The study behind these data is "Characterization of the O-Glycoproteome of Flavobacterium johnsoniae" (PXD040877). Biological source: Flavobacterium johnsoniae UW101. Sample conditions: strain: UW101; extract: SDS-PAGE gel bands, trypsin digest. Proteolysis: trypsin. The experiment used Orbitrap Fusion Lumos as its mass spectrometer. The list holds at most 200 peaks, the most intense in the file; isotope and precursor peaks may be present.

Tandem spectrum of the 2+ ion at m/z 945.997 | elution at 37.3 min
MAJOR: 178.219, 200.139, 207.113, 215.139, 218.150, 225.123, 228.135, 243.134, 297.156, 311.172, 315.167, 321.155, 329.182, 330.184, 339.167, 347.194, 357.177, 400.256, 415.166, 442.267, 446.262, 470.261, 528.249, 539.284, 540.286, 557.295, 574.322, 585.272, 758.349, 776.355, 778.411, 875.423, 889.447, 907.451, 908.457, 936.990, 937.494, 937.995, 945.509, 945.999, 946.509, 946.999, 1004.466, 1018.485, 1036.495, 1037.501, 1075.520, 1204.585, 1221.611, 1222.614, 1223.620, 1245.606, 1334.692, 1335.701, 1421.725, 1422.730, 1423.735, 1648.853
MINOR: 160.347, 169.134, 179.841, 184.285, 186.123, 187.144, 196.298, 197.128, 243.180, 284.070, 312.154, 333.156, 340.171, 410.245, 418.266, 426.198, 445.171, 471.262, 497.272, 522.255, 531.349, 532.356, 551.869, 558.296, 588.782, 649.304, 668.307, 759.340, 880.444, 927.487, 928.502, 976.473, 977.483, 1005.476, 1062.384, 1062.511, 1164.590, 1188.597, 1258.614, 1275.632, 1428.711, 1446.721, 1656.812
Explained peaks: y2 at 218.150 | y3 at 347.194 | y4 at 446.262 | y5 at 574.322 | y7 at 778.411 | y8 at 907.451 | y9 at 1036.495 | y10 at 1164.590 | y11 at 1221.611 | y12 at 1334.692 | y13 at 1421.725 | y15 at 1648.853 | b2 at 243.134 | b3 at 357.177 | b4 at 470.261 | b5 at 557.295 | y2-H2O at 200.139 | y8-H2O at 889.447 | y9-H2O at 1018.485 | y11-NH3 at 1204.585 | b2-H2O at 225.123 | b3-H2O at 339.167 | b5-H2O at 539.284 | b13-NH3 at 1428.711 | b15-NH3 at 1656.812 | a2 at 215.139 | a3 at 329.182 | a4 at 442.267 | parent-H2O^2+ at 936.990 | parent^2+ at 945.999 | GK internal at 186.123 | NI internal at 228.135 | SNI-H2O internal at 297.156 | SNI internal at 315.167 | GFQ internal at 333.156 | a3 13C at 330.184 | b3-H2O 13C at 340.171 | b4 13C at 471.262 | b5-H2O 13C at 540.286 | b5 13C at 558.296 | y8 13C at 908.457 | parent-H2O^2+ 13C at 937.494 | parent-H2O^2+ 13C2 at 937.995 | y9 13C at 1037.501 | y11 13C at 1222.614 | y11 13C2 at 1223.620 | y12 13C at 1335.701 | y13 13C at 1422.730 | y13 13C2 at 1423.735
Call: (+42.01)-ISNISIGKEEGFQVEAK
Conf.: good
Formula: C83H135N21O29; Calculated mass: 1889.9735 Da; Explained intensity: 65%; Source protein: Hypothetical lipoprotein (Fjoh_3417, A5FEE3); Organism: Flavobacterium johnsoniae; Neutral mass: 1889.979 Da